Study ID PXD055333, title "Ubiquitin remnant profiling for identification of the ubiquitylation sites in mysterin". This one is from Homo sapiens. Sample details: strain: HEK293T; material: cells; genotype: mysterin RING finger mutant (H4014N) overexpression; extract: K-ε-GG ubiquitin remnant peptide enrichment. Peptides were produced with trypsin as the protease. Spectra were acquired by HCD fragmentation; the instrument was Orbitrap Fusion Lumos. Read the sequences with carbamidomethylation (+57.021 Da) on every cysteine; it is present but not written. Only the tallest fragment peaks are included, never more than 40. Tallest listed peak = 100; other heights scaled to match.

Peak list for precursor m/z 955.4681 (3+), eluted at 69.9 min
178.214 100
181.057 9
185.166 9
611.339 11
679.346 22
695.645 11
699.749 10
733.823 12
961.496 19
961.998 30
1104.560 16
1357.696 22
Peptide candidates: {"SQGGGDGVSPTPPEGLAPGVEAGK[+114.0429]GLEMR": "60%"}
Precursor neutral mass: 2863.382 Da
Assignments: 679.346 y12++; 961.496 y18++; 961.998 y18++ M+1; 1104.560 y9; 1357.696 y12